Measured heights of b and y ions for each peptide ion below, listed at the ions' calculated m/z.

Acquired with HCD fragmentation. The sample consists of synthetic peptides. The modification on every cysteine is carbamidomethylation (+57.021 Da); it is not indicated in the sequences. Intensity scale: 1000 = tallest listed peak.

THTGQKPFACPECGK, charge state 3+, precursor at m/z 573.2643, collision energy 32
147.11/80 <y1>
204.13/100 <y2>
239.11/1000 <b2>
295.63/40 <y5²⁺>
340.16/140 <b3>
364.16/250 <y3>
375.65/30 <y6²⁺>
375.70/30 <b7²⁺>
449.23/20 <b8²⁺>
484.75/30 <b9²⁺>
493.21/50 <y4>
525.24/90 <b5>
533.23/190 <y9²⁺>
564.77/130 <b10²⁺>
590.26/720 <y5>
597.28/130 <y10²⁺>
653.34/60 <b6>
677.81/20 <b12²⁺>
689.82/150 <y12²⁺>
740.34/510 <y13²⁺>
750.29/220 <y6>
786.34/10 <b14²⁺>
821.33/270 <y7>
968.40/150 <y8>
1065.45/600 <y9>
1128.53/20 <b10>
1193.54/40 <y10>

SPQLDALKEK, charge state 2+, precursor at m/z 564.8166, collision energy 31
147.11/140 <y1>
185.09/290 <b2>
276.16/150 <y2>
313.15/170 <b3>
352.20/10 <y6²⁺>
404.25/180 <y3>
426.23/110 <b4>
427.24/20 <b8²⁺>
472.77/120 <y8²⁺>
491.76/10 <b9²⁺>
517.33/90 <y4>
521.30/1000 <y9²⁺>
541.26/90 <b5>
588.37/240 <y5>
612.30/60 <b6>
703.40/510 <y6>
725.38/60 <b7>
816.48/530 <y7>
853.48/10 <b8>
944.54/310 <y8>
982.52/50 <b9>
1041.59/10 <y9>

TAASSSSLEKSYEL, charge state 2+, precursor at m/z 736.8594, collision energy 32
132.10/100 <y1>
173.09/1000 <b2>
244.13/340 <b3>
261.14/50 <y2>
331.16/90 <b4>
639.33/200 <y5>
768.38/150 <y6>
881.46/100 <y7>
968.49/130 <y8>
1049.51/120 <b11>
1055.53/170 <y9>
1142.56/170 <y10>
1212.57/120 <b12>
1229.59/240 <y11>
1300.63/150 <y12>

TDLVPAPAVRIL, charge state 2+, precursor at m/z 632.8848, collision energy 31
217.08/140 <b2>
330.17/550 <b3>
334.73/110 <y6²⁺>
418.77/60 <y8²⁺>
429.23/60 <b4>
668.45/120 <y6>
739.48/30 <y7>
836.54/1000 <y8>
935.60/30 <y9>

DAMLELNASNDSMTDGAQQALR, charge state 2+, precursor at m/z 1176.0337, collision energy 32
175.12/320 <y1>
187.07/175 <b2>
288.20/186 <y2>
318.11/866 <b3>
359.24/247 <y3>
431.20/361 <b4>
487.30/237 <y4>
560.24/474 <b5>
615.36/278 <y5>
673.32/134 <b6>
686.39/82 <y6>
743.42/1000 <y7>
858.44/443 <y8>
959.49/474 <y9>
1090.53/227 <y10>
1177.56/557 <y11>
1292.59/247 <y12>
1406.63/351 <y13>
1493.66/784 <y14>
1564.70/402 <y15>
1678.74/464 <y16>
1791.83/206 <y17>
1920.87/82 <y18>

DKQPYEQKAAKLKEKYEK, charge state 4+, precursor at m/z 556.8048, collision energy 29
147.11/175 <y1>
244.13/400 <b2>
372.19/250 <b3>
412.73/25 <y6²⁺>
439.22/50 <y3>
488.62/50 <y12³⁺>
531.64/25 <y13³⁺>
553.30/75 <b14³⁺>
567.31/50 <y4>
568.84/50 <y9²⁺>
585.99/25 <y14³⁺>
604.36/275 <y10²⁺>
618.34/1000 <y15³⁺>
632.30/50 <b5>
644.34/50 <b11²⁺>
650.35/25 <b16³⁺>
661.03/100 <y16³⁺>
668.40/125 <y11²⁺>
693.37/100 <b17³⁺>
696.36/75 <y5>
732.43/50 <y12²⁺>
796.95/75 <y13²⁺>
824.45/50 <y6>
878.49/75 <y14²⁺>

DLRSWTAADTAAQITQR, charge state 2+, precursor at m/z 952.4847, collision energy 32
175.12/160 <y1>
229.12/20 <b2>
303.18/30 <y2>
385.22/90 <b3>
404.23/40 <y3>
472.25/30 <b4>
517.31/30 <y4>
559.27/20 <b10²⁺>
594.79/20 <b11²⁺>
630.30/20 <b12²⁺>
645.37/20 <y5>
658.33/20 <b5>
694.33/10 <b13²⁺>
716.40/40 <y6>
759.38/10 <b6>
787.44/30 <y7>
830.42/40 <b7>
838.43/40 <y15²⁺>
888.49/410 <y8>
894.97/1000 <y16²⁺>
901.45/90 <b8>
1003.52/60 <y9>
1016.48/260 <b9>
1074.55/70 <y10>
1117.53/10 <b10>
1145.59/70 <y11>
1188.56/20 <b11>
1246.64/70 <y12>
1259.60/30 <b12>
1387.66/30 <b13>
1432.72/30 <y13>
1500.74/10 <b14>
1519.75/50 <y14>
1729.85/10 <b16>

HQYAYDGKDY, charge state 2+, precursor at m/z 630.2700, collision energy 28
182.08/100 <y1>
266.12/900 <b2>
297.11/200 <y2>
429.19/290 <b3>
482.22/370 <y4>
500.23/310 <b4>
539.73/1000 <b9²⁺>
597.25/200 <y5>
663.29/150 <b5>
760.31/140 <y6>
778.32/450 <b6>
835.34/380 <b7>
963.43/200 <b8>
994.42/480 <y8>
1122.47/190 <y9>